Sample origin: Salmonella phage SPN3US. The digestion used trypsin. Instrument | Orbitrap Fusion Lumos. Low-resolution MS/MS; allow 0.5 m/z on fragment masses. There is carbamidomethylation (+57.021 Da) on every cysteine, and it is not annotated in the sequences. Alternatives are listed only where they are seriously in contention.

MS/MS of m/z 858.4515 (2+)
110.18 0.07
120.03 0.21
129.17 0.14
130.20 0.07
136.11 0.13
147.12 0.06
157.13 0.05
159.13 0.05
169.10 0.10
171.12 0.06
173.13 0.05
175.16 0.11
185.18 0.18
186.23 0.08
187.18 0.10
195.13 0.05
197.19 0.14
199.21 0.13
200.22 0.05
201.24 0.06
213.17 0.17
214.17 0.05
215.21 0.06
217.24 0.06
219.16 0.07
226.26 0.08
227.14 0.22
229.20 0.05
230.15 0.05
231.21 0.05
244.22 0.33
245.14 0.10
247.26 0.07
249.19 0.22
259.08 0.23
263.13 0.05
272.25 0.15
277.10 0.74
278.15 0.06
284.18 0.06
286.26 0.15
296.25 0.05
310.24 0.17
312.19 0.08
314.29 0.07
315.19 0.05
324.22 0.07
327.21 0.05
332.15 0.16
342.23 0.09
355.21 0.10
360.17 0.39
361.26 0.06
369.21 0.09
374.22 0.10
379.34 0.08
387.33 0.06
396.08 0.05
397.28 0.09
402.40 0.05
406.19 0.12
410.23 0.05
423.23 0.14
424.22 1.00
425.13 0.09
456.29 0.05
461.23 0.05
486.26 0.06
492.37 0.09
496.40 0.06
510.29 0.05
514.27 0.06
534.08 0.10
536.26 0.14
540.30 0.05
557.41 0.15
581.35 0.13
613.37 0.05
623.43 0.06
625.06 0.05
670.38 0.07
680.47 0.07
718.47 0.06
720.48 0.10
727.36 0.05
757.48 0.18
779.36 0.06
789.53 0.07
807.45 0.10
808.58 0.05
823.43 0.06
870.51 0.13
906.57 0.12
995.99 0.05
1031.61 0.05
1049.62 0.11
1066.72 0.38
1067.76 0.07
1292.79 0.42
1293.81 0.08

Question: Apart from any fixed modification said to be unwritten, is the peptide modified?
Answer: Yes, the following: oxidation on M1 and methylation on E13.

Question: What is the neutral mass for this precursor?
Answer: 1714.888 Da, obtained as 2 × (m/z − 1.00728).

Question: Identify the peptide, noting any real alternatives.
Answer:
1. M[Oxidation]EFPEPVISIAVE[Methyl]PK [90%]

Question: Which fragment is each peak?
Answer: 129.17 -> y1-H2O, 147.12 -> y1, 226.26 -> y2-H2O, 227.14 -> y2-NH3, 244.22 -> y2, 249.19 -> a2, 259.08 -> b2-H2O, 277.10 -> b2, 369.21 -> y3-H2O, 379.34 -> y7(2+), 387.33 -> y3, 406.19 -> b3-H2O, 424.22 -> b3, 425.13 -> b3 M+1, 486.26 -> y4, 534.08 -> y10(2+), 540.30 -> y5-NH3, 557.41 -> y5, 670.38 -> y6, 720.48 -> y13(2+), 757.48 -> y7, 870.51 -> y8, 1049.62 -> y10-NH3, 1066.72 -> y10, 1067.76 -> y10 M+1, 1292.79 -> y12, 1293.81 -> y12 M+1